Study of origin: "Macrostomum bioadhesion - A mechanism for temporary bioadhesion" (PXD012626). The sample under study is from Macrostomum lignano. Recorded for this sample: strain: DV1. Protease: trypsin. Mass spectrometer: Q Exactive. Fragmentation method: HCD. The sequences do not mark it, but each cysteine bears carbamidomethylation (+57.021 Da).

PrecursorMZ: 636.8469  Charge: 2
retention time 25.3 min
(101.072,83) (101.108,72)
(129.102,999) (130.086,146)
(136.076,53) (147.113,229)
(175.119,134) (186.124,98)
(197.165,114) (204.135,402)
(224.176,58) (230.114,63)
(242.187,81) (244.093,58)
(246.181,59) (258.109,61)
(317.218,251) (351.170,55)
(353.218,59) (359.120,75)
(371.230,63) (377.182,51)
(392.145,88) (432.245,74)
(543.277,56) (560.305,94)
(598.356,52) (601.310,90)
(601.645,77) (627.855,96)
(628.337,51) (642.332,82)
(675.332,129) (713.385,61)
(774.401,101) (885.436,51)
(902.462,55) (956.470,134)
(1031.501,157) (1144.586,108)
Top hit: KLEQVDQDLGK (99%)
Modified residues: none
Intensity explained: 81%
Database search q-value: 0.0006
Order taken from the database: none
Fragment matches:
147.11,y1
204.14,y2
317.22,y3
432.25,y4
560.31,y5
675.33,y6
774.40,y7
902.46,y8
1031.50,y9
1144.59,y10
242.19,b2
371.23,b3
598.36,b5
713.39,b6
956.47,b8
129.10,y1-H2O
130.09,y1-NH3
186.12,y2-H2O
543.28,y5-NH3
885.44,y8-NH3
224.18,b2-H2O
353.22,b3-H2O
101.11,a1
628.34,prec-NH3 2+
230.11,internal EQ-CO
244.09,internal DQ
258.11,internal EQ
359.12,internal DQD
101.07,Q immonium